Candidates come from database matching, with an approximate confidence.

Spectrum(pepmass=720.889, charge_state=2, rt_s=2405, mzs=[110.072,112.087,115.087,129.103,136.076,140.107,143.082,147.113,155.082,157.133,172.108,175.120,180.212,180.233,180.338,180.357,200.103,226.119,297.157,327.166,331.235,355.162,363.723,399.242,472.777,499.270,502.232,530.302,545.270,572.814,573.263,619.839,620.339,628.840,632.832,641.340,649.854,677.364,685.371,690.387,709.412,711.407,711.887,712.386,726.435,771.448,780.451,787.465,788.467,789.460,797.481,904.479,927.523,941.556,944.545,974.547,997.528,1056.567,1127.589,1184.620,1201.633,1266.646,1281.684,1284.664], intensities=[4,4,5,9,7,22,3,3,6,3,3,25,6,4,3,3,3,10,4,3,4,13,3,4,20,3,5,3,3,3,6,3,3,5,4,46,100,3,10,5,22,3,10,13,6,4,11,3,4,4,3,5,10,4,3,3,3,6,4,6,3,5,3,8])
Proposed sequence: AAPGAEFAPNK[+56.0262]RR
P(correct): 90%
PTMs: propionylation on K11
Chemical formula: C63H101N21O18
Intensity explained: 68%
Source protein: Non-POU domain-containing octamer-binding protein (NONO, Q15233)
Residues: 457-469
Taxon: Homo sapiens
Labelled peaks: 112.087 immonium R-17, 115.087 a2, 143.082 b2, 155.082 internal-PG, 175.120 y1, 226.119 internal-APG, 297.157 b4, 355.162 internal-PGAE, 399.242 y6^2+, 472.777 y7^2+, 502.232 internal-PGAEF, 572.814 y9^2+, 641.340 y11-17^2+, 649.854 y11^2+, 685.371 y12^2+, 709.412 y5-17, 711.887 p-18^2+, 712.386 p-18^2+ isotope, 726.435 y5, 780.451 y6-17, 797.481 y6, 927.523 y7-17, 944.545 y7, 1056.567 y8-17, 1127.589 y9-17, 1184.620 y10-17, 1281.684 y11-17

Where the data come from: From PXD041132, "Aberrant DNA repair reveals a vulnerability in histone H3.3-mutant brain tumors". The sample is from Homo sapiens. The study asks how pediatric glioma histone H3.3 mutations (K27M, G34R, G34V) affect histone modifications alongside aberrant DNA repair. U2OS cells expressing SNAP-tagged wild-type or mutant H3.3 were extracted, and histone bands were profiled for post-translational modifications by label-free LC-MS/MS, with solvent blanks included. The sample: strain: U2OS; material: cells (histone gel bands from total extract). Enzymatic digestion was performed using trypsin. Instrument: Q Exactive HF (fragmentation by HCD).